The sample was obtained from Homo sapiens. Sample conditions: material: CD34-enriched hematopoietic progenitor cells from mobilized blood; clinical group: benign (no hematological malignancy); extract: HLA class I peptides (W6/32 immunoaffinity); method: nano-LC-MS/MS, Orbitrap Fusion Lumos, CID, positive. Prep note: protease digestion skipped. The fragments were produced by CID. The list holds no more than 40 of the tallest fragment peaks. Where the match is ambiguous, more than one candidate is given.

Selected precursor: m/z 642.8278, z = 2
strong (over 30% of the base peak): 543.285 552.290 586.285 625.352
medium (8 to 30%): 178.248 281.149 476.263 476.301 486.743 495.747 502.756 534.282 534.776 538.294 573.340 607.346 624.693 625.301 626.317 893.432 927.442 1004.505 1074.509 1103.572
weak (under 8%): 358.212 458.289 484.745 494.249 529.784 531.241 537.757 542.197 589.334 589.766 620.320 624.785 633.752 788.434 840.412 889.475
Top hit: LPFSKSQTDVY, secure, 99%
PTMs: none
Calculated mass: 1283.6398 Da
Mass error: +1.0 ppm
Share of listed intensity explained: 55%
Bonds covered: 9 of 10
Source protein: Spastin (SPAST, Q9UBP0)
Position in protein: 202-212
Order not fixed by the main ion series: S6-Q7
Peaks accounted for: y2 281.149 | y7 840.412 | y8 927.442 | y9 1074.509 | y9(2+) 537.757 | y10(2+) 586.285 | b3 358.212 | b5 573.340 | b7 788.434 | b8 889.475 | b9 1004.505 | b9(2+) 502.756 | b10 1103.572 | b10(2+) 552.290 | b10-H2O(2+) 543.285